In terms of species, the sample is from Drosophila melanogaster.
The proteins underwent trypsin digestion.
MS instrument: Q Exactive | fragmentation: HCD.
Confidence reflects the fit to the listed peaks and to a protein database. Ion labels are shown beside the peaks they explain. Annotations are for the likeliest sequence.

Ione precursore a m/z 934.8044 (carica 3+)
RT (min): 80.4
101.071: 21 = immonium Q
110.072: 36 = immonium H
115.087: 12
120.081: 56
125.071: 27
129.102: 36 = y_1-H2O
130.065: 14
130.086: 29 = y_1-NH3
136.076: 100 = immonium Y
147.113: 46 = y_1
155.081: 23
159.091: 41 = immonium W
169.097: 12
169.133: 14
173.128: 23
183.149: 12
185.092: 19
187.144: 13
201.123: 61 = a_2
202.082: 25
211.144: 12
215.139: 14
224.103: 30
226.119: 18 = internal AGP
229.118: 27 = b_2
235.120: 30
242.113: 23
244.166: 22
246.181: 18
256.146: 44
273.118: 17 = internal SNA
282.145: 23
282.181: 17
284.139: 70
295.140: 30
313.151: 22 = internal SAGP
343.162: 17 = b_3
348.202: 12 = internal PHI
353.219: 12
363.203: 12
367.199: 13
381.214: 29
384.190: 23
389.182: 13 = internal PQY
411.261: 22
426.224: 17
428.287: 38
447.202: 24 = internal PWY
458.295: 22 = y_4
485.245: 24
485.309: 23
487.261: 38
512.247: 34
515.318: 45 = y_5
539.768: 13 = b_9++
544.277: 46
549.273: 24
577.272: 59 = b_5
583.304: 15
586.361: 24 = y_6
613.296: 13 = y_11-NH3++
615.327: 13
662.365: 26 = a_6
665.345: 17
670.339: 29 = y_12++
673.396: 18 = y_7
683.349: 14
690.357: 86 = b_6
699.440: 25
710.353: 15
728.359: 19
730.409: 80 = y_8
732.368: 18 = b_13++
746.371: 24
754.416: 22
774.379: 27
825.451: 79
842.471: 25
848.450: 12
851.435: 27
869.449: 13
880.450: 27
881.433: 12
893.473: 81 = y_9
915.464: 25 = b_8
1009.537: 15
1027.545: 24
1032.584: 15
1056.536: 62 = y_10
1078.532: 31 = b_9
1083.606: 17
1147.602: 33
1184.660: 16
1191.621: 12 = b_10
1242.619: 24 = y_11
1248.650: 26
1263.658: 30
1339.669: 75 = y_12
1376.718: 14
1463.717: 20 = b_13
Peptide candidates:
  DINPHIPQYISNAPWYYGSAGPTLK, probability 99%
Modified residues: none | Chemical formula: C131H188N32O37 | Precursor mass error: +3.6 ppm | Intensity explained: 46% | Bonds covered: 17 of 24 | Source protein: Pre-mRNA-splicing factor Slu7 (Slu7, Q9VAQ7) | Species: Drosophila melanogaster